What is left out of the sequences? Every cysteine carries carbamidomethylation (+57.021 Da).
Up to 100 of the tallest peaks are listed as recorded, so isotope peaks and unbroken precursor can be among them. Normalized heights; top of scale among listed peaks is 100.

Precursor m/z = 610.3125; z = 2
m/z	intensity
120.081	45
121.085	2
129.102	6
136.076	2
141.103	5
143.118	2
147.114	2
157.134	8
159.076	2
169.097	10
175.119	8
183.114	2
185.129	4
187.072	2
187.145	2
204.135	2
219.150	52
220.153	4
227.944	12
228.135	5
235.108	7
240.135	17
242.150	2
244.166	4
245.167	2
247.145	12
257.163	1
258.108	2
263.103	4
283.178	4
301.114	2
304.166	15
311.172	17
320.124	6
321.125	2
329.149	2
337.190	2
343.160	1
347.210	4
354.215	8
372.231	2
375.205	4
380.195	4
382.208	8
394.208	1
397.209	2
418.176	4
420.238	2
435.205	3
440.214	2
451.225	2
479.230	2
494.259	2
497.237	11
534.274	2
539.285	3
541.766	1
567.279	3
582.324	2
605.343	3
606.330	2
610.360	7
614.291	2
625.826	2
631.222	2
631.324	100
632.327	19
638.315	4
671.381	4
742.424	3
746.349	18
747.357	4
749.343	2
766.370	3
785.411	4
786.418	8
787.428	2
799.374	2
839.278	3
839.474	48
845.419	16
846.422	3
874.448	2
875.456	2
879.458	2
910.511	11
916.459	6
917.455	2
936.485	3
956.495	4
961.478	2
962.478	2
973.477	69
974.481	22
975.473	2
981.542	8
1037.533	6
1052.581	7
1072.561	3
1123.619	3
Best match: FVGAVDPVMER
Est. probability: 99%
Modified residues: none; Precursor mass error: +3.1 ppm; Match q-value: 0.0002; Measured neutral mass: 1218.610 Da; Order taken from the database: none
Fragment matches: 631.324 [y(5)]; 973.477 [y(9)]; 219.150 [a(2)]; 120.081 [immonium F]; 974.481 [y(9) isotope]; 632.327 [y(5) isotope]; 746.349 [y(6)]; 845.419 [y(7)]; 304.166 [b(3)]; 247.145 [b(2)]; 175.119 [y(1)]; 916.459 [b(9)]; 228.135 [int VGA]; 220.153 [a(2) isotope]; 375.205 [b(4)]; 747.357 [y(6) isotope]; 418.176 [y(3)-NH3]; 785.411 [b(8)]; 347.210 [a(4)]; 846.422 [y(7) isotope]; 1072.561 [y(10)]; 435.205 [y(3)]; 121.085 [immonium F isotope]; 614.291 [y(5)-NH3]; 917.455 [b(9) isotope]; 534.274 [y(4)]; 343.160 [int GAVD]

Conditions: The study covers Mus musculus and Heterocephalus glaber. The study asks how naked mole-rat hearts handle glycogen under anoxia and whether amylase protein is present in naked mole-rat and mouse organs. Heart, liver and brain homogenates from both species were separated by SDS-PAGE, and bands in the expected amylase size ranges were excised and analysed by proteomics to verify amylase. Sample details: extract: in-gel tryptic digest. Digested with trypsin. Instrument: Orbitrap Exploris 480; fragmentation: HCD.